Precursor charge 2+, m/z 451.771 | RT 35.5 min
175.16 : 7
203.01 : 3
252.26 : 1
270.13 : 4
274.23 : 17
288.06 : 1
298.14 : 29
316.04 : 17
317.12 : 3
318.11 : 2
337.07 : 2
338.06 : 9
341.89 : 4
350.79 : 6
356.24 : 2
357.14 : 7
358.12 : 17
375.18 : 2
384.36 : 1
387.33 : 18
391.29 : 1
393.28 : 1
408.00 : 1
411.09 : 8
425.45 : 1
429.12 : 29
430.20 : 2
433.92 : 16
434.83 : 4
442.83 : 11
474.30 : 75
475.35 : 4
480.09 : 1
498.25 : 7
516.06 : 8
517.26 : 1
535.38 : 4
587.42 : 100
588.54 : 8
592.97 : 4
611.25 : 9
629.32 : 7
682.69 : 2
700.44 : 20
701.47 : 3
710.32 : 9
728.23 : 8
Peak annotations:
ion	m/z
y2 +VR	274.23
y3 +L	387.33
y4 +S	474.30
y5 +L	587.42
y6 +I	700.44
y6^2+	350.79
b2 +DS	203.01
b3 +I	316.04
b4 +L	429.12
b5 +S	516.06
b6 +L	629.32
b7 +V	728.23
b3-18	298.14
b4-18	411.09
b5-18	498.25
b6-18	611.25
b7-18	710.32
prec-18^2+	442.83
b4 isotope	430.20
y4 isotope	475.35
y5 isotope	588.54
y6 isotope	701.47
Putative IDs:
#1 DSILSLVR	confident
Modifications: none | Formula: C39H71N11O13 | Calculated monoisotopic mass: 901.5233 Da | Bond coverage: 6 of 7 | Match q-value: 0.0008 | Order not shown by the fragments: D1-S2

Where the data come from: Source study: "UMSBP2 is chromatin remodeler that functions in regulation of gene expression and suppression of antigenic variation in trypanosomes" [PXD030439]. The sample was taken from Trypanosoma brucei. Sample conditions: material: cell lysate; treatment: affinity pull-down with TbUMSBP2 bait; extract: high-salt eluate, SDS-PAGE gel band, tryptic digest. The protease here was trypsin. The fragmentation method was CID, and the measurements were made on LTQ Orbitrap. Fragment masses are of low resolution, good to about 0.5 m/z.